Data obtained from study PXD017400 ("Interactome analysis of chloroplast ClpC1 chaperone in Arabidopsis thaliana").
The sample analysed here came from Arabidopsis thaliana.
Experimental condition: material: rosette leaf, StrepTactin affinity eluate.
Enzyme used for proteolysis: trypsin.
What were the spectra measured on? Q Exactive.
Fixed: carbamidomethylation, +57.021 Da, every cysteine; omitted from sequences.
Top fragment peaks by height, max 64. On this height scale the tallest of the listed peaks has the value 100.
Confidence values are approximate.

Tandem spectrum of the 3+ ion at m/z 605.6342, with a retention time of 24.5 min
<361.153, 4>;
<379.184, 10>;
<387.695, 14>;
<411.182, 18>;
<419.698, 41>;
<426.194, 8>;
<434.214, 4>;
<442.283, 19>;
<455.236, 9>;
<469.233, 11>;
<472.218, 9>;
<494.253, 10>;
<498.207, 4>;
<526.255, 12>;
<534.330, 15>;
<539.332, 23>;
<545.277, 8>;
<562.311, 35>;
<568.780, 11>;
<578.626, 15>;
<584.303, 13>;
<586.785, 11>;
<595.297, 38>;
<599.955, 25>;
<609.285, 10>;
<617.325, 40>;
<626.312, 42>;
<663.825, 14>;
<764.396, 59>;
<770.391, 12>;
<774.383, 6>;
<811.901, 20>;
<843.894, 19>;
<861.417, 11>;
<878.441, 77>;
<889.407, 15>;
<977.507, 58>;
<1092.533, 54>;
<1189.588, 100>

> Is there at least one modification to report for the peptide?
Yes, it carries oxidation on M2.

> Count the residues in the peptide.
It has 15 residues.

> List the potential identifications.
KM[Oxidation]NVHPDVNFEELAR
Confidence: almost certain, 99%
Alternatives: none

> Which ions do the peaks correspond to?
361.153 internal-M[Oxidation]NV; 411.182 b7-NH3++; 419.698 b7++; 469.233 b8++; 472.218 b4-NH3; 526.255 b9++; 562.311 b5-CH4SO; 584.303 prec-CH4SO+++; 586.785 y10-NH3++; 595.297 y10++; 599.955 prec-NH3+++; 609.285 b5-NH3; 617.325 y5; 626.312 b5; 663.825 y11++; 764.396 y6; 770.391 y13++; 811.901 y14-CH4SO++; 843.894 y14++; 861.417 y7-NH3; 878.441 y7; 977.507 y8; 1092.533 y9; 1189.588 y10

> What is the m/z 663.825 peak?
Ion y11++ is the peak at m/z 663.825: the last 11 residues (HPDVNFEELAR), charge 2+.

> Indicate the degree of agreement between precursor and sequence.
Expected m/z 605.6333; deviation +1.5 ppm.

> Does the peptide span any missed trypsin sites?
1 found, after K1.

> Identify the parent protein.
26S proteasome regulatory subunit 6A homolog A (RPT5A, Q9SEI2), residues 357 to 371; the same sequence is also encoded elsewhere (other genes: 4).